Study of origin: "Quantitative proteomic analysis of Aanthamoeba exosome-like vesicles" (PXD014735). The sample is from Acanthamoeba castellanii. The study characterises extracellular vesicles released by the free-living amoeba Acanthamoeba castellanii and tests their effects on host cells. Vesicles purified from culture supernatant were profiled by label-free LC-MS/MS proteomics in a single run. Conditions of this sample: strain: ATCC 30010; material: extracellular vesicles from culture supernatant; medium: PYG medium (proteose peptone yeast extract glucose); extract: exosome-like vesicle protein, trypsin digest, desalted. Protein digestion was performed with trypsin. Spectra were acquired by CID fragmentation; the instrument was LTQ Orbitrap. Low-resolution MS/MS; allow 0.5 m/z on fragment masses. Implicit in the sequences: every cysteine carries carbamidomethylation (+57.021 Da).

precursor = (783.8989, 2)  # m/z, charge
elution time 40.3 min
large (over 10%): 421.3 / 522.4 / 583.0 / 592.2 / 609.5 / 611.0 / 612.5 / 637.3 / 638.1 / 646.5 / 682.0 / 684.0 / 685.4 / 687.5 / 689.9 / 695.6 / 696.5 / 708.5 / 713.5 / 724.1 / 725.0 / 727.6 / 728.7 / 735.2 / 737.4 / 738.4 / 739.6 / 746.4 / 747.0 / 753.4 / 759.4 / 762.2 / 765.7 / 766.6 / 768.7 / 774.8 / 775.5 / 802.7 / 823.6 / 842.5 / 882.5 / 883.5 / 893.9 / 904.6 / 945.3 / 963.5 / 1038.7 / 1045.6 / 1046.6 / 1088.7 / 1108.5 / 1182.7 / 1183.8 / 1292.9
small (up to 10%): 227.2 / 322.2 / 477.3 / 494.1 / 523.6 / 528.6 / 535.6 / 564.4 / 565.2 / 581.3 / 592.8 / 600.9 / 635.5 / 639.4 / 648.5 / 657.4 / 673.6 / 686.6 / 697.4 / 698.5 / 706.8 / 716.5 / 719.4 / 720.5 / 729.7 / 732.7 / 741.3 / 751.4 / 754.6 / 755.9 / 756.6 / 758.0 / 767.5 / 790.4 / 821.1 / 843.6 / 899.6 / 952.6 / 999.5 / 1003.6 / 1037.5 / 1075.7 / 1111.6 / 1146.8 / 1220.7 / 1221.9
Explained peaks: y9 = 1045.6, p-H2O++ = 774.8, y8 = 882.5, y10++ = 592.2, y9 13C = 1046.6, y10 = 1182.7, y10 13C = 1183.8, b6 = 685.4, y5 = 637.3, y13++ = 727.6, y12++ = 684.0, b5 = 522.4, y8 13C = 883.5, y3 = 421.3, y11++ = 648.5, b11 = 1146.8, y2 = 322.2, a10 = 1003.6, a6 = 657.4
Assignment: LSAIHYTGSTDVFR
Confidence: 0.99
Molecular formula: C70H107N19O22
Bond coverage: 9 of 13
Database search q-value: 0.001
From protein: Multifunctional fusion protein (ACA1_224360, L8GT08)
Location: 277-290
Organism: Acanthamoeba castellanii